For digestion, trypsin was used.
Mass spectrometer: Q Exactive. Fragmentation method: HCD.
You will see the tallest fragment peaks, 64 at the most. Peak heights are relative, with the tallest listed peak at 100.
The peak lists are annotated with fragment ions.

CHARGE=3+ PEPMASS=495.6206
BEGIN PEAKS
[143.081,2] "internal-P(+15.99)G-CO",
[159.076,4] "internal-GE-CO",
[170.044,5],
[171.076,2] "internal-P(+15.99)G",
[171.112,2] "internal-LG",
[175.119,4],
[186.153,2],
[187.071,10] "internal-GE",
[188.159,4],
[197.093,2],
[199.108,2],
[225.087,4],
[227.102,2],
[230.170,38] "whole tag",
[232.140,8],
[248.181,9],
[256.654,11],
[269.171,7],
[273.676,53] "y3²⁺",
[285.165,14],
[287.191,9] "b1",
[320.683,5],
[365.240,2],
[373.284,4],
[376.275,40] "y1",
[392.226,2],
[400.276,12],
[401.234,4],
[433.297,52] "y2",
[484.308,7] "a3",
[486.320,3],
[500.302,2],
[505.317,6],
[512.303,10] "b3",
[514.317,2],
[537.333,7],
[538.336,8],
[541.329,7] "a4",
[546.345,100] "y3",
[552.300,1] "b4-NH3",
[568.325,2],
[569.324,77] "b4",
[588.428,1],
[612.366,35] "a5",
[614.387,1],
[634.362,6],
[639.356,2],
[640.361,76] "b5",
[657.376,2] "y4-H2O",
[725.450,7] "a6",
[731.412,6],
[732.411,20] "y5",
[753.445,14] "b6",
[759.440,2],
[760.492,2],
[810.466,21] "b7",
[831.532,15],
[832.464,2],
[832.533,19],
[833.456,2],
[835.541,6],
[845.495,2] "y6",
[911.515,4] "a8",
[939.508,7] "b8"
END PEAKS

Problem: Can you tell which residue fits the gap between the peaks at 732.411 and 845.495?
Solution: Taking the difference yields 113.084, in agreement with leucine or isoleucine (L/I), residue mass 113.084.

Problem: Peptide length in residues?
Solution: 11 residues.

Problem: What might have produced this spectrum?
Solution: (+229.16)-GPQGALGEP(+15.99)GK(+229.16)
Probability: 0.90
Could also be: none found